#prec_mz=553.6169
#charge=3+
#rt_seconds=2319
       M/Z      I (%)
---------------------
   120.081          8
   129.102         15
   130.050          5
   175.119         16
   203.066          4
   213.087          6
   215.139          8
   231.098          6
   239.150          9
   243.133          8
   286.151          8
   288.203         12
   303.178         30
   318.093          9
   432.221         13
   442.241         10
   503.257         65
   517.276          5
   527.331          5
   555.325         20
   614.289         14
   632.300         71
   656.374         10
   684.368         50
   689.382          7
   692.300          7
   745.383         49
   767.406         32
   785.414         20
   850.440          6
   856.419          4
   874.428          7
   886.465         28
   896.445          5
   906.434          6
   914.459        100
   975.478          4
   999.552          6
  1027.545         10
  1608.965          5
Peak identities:
m/z 175.119: y_1 +R
m/z 303.178: y_2 +Q
m/z 432.221: y_3 +E
m/z 503.257: y_4 +A
m/z 632.300: y_5 +E
m/z 745.383: y_6 +L
m/z 874.428: y_7 +E
m/z 975.478: y_8 +T
m/z 442.241: b_3 +[Carbamidomethyl]-VRE
m/z 555.325: b_4 +L
m/z 684.368: b_5 +E
m/z 785.414: b_6 +T
m/z 914.459: b_7 +E
m/z 1027.545: b_8 +L
m/z 286.151: y_2-NH3
m/z 614.289: y_5-H2O
m/z 856.419: y_7-H2O
m/z 767.406: b_6-H2O
m/z 896.445: b_7-H2O
m/z 129.102: a_1
m/z 527.331: a_4
m/z 656.374: a_5
m/z 886.465: a_7
m/z 999.552: a_8
m/z 213.087: int ET-H2O
m/z 215.139: int EL-CO
m/z 231.098: int ET
m/z 243.133: int EL
Candidate sequences: {"[Carbamidomethyl]-VRELETELEAEQR": 0.65, "VRE[Carbamidomethyl]LETELEAEQR": 0.05}

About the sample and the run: organism=Schistosoma mansoni. Proteins were cut into peptides with trypsin.